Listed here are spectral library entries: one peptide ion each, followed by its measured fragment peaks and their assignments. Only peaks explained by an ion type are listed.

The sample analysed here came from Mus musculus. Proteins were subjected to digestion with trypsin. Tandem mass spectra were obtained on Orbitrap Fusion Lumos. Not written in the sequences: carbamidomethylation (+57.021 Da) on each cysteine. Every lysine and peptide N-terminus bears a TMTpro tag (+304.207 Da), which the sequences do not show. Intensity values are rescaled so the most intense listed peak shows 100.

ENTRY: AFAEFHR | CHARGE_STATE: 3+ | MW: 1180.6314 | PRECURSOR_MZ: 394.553
idx	peak_mz	I	annotation
1	102.06	16	immonium E
2	110.07	24	immonium H
3	120.08	100	immonium F
4	175.12	28	y1
5	295.15	7	y2-NH3
6	305.22	17	intact tag
7	312.18	8	y2
8	348.26	15	a1
9	376.25	68	b1
10	459.25	18	y3
11	495.33	9	a2
12	523.32	19	b2
13	588.29	13	y4
14	594.36	8	b3
15	659.33	9	y5
Posterior probability: 99%

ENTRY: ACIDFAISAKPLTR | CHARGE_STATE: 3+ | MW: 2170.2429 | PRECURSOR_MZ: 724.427
idx	peak_mz	I	annotation
1	120.08	100	immonium F
2	175.12	55	y1
3	305.22	84	intact tag
4	376.25	40	b1
5	486.31	60	y4
6	536.28	41	b2
7	764.40	89	b4
8	982.50	32	b6
9	990.56	26	b13-NH3²⁺
10	1076.69	64	y7
11	1260.80	43	y9
12	1522.91	27	y11
Posterior probability: 99%

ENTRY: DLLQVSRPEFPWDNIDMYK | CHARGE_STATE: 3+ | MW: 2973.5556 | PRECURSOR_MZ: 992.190
idx	peak_mz	I	annotation
1	305.22	45	intact tag
2	420.24	90	b1
3	451.32	100	y1
4	533.33	53	b2
5	614.39	57	y2
6	646.41	35	b3
7	671.88	31	b9²⁺
8	672.39	37	b9²⁺ 13C
9	745.43	81	y3
10	774.47	77	b4
11	860.45	30	y4
12	944.50	35	b13²⁺
13	1001.53	49	b14²⁺
Posterior probability: 90%

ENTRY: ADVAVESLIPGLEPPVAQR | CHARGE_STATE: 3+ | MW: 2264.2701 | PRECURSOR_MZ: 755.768
idx	peak_mz	I	annotation
1	102.06	6	immonium E
2	155.08	14	int PG
3	175.12	6	y1
4	229.12	5	int VE
5	268.17	8	int IPG
6	294.18	4	int PPV
7	334.20	4	y6²⁺
8	365.22	4	int PPVA
9	374.22	3	y3
10	376.25	4	b1
11	397.21	9	int PGLE
12	491.28	13	b2
13	493.28	3	int PPVAQ
14	570.34	6	y5
15	590.35	24	b3
16	650.36	11	y6-NH3
17	661.39	100	b4
18	667.39	73	y6
19	760.45	30	b5
20	796.44	7	y7
21	889.50	12	b6
22	909.52	4	y8
23	958.52	31	b7-H2O
24	966.54	8	y9
25	976.53	15	b7
26	1063.59	71	y10
27	1071.60	7	b8-H2O
28	1089.61	3	b8
Posterior probability: 99%

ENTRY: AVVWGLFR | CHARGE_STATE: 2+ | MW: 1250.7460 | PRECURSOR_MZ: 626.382
idx	peak_mz	I	annotation
1	120.08	72	immonium F
2	158.09	22	y1-NH3
3	159.09	32	immonium W
4	175.12	100	y1
5	305.16	37	y2-NH3
6	305.22	16	intact tag
7	322.19	14	y2
8	343.18	19	int VWG
9	357.19	15	int WGL
10	376.25	41	b1
11	442.24	13	int VVWG
12	456.26	11	int VWGL
13	475.33	50	b2
14	492.30	18	y4
15	574.39	58	b3
16	661.35	36	y5-NH3
17	678.38	22	y5
18	777.44	19	y6
19	817.49	62	b5
20	876.51	21	y7
Posterior probability: 99%